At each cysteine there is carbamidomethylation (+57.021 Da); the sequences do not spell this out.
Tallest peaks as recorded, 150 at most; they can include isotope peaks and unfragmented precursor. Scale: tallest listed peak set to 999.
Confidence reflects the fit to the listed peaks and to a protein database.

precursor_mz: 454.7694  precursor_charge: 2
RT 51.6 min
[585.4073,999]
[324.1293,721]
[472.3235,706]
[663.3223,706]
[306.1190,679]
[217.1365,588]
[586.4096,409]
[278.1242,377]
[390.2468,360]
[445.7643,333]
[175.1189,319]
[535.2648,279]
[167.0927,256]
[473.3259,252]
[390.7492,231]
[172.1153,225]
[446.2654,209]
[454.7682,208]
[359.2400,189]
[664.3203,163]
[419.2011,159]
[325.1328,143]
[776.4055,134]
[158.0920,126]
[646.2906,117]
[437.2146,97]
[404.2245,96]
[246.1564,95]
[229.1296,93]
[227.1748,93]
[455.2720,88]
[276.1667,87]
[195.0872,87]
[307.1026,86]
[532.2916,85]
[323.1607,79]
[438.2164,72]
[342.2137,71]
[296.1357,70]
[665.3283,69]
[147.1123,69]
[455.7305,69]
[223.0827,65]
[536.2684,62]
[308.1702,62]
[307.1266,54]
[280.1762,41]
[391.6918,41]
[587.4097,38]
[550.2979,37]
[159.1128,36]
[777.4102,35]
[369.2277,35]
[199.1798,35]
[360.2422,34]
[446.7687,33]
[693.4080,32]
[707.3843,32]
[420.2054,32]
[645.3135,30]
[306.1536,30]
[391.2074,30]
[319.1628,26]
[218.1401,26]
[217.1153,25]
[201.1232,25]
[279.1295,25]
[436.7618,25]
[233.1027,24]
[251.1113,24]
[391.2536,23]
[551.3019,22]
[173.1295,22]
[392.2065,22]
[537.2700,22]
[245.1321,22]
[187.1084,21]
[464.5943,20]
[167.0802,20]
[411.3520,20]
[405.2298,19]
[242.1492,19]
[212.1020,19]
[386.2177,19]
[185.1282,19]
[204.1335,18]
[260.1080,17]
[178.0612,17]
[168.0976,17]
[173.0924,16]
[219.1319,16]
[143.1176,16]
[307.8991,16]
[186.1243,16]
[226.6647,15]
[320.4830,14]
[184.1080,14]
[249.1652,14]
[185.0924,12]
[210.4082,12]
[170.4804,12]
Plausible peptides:
1. GHEILALR	95%
Modified residues: none
Molecular formula: C40H69N13O11
Monoisotopic mass: 907.5240 Da
Bonds covered: 5 of 7
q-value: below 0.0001
Taxon: Bdellovibrio bacteriovorus
Observed mass: 907.524 Da
Labelled peaks: y1-NH3 158.0920, a2 167.0927, a2 13C 168.0976, y1 175.1189, int LA 185.1282, b2 195.0872, int IL-CO 199.1798, int IL 227.1748, a3 296.1357, b3-H2O 306.1190, b3 324.1293, b3 13C 325.1328, y3-NH3 342.2137, y3 359.2400, y3 13C 360.2422, b4-H2O 419.2011, b4-H2O 13C 420.2054, b4 437.2146, parent-H2O++ 445.7643, parent-H2O++ 13C 446.2654, parent-H2O++ 13C2 446.7687, parent++ 454.7682, parent++ 13C 455.2720, y4 472.3235, y4 13C 473.3259, b5-H2O 532.2916, b5 550.2979, b5 13C 551.3019, y5 585.4073, y5 13C 586.4096, y5 13C2 587.4097
Probably mixed in: MIQMQTR [z=2] - b2 245.1321, y2 276.1667, y3 404.2245, y4 535.2648, y5 663.3223, y6 776.4055

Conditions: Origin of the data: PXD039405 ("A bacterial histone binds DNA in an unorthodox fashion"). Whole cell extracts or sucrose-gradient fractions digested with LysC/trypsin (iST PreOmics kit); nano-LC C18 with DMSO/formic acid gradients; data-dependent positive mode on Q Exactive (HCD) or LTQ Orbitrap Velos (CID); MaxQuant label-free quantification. Protease: trypsin. Fragmentation technique: HCD.